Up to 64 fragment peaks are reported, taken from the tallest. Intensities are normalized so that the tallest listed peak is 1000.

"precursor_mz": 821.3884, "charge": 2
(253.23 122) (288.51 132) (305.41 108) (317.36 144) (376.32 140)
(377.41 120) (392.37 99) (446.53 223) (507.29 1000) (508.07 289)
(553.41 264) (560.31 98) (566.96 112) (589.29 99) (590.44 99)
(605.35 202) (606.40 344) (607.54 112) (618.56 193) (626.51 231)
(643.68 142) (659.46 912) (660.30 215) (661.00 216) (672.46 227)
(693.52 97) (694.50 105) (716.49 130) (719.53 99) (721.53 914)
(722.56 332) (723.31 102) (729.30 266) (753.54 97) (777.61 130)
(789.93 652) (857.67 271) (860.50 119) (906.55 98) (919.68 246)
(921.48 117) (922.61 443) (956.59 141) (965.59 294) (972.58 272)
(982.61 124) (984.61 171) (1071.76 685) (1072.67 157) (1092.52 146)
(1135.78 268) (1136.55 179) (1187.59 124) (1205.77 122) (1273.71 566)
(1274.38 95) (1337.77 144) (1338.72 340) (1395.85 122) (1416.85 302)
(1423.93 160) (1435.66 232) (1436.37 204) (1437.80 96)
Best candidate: [+304.2054]-SDVDM[+15.9949]DAAAEAAR (98%)
Chemical formula: C58[13C]7H108N19[15N]O27S
Calculated mass: 1640.7619 Da
Share of listed intensity explained: 34%
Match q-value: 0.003
Measured neutral mass: 1640.762 Da
Residues the ladder does not order: M5-D6, A11-R13
Explained peaks:
* 507.29 = b2
* 721.53 = b4
* 659.46 = y7
* 606.40 = b3
* 722.56 = b4 isotope
* 965.59 = b6-H2O
* 1135.78 = y11
* 446.53 = y4
* 660.30 = y7 isotope
* 317.36 = y3
* 921.48 = y9
* 607.54 = b3 isotope
* 392.37 = b1
* 693.52 = a4

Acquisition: The sample was obtained from Rattus rattus. Conditions of this sample: material: INS-1E insulinoma cells; strain: INS-1E. Enzyme: trypsin. Which instrument and fragmentation? LTQ Orbitrap Velos and CID. Low-resolution MS/MS; allow 0.5 m/z on fragment masses.